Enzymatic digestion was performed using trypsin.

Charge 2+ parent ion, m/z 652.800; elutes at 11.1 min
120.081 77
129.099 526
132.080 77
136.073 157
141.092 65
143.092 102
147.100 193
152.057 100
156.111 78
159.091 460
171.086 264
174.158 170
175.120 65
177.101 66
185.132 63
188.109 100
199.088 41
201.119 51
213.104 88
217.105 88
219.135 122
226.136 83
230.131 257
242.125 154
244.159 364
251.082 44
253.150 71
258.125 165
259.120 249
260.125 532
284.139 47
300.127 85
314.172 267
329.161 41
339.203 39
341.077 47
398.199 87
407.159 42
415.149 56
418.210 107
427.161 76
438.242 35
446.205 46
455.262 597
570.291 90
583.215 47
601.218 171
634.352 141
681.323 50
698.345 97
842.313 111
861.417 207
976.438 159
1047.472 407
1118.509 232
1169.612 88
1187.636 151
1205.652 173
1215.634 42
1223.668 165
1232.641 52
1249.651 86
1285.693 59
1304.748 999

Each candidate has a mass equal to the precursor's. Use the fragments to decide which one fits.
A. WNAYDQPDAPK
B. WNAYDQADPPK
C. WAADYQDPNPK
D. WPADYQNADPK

(C)
Matched b and y ions per candidate: 1 for A, 1 for B, 9 for C and 2 for D.

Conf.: firm, 99%
What each peak is: 136.073 immonium Y, 159.091 immonium W, 230.131 a2, 258.125 b2, 329.161 b3, 407.159 int DYQ, 438.242 y4-NH3, 455.262 y4, 570.291 y5, 681.323 y6-NH3, 698.345 y6, 861.417 y7, 976.438 y8, 1047.472 y9, 1118.509 y10